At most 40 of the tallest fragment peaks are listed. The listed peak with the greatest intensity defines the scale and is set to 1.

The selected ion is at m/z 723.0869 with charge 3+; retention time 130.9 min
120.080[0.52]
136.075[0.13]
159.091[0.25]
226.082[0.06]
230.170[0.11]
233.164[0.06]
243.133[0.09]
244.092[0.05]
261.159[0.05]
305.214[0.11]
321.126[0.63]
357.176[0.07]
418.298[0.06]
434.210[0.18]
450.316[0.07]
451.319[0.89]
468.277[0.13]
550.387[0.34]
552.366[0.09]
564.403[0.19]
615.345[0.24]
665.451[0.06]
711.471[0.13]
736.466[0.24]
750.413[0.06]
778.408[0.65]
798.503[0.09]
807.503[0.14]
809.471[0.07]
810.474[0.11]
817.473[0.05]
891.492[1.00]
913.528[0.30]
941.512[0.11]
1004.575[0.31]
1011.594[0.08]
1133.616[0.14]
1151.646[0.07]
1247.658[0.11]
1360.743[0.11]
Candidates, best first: {"(tmtpro)-YFYLLENIAWVK(tmtpro)": "low", "(tmtpro)-YFYLLENLAWVK(tmtpro)": "low"}
Mass alone cannot separate the I and L versions.
Measured neutral mass: 2166.239 Da
Assignments, taking the likeliest candidate: b4 (891.492), y1 (451.319), b3 (778.408), imm(F) (120.080), y2 (550.387), b5 (1004.575), imm(W) (159.091), y3 (736.466), b2 (615.345), y4 (807.503), b6 (1133.616), imm(Y) (136.075), b1 (468.277), b7 (1247.658), b8 (1360.743), cleaved tag (305.214), int(LE) (243.133), int(LEN) (357.176), a3 (750.413), int(EN-18) (226.082), int(EN) (244.092)

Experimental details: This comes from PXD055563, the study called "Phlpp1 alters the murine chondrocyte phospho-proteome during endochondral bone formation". Biological source: Mus musculus. Sample conditions: material: chondrocytes; extract: total protein (unenriched); fraction: 03. Proteins were digested with trypsin. Run on Orbitrap Fusion Lumos.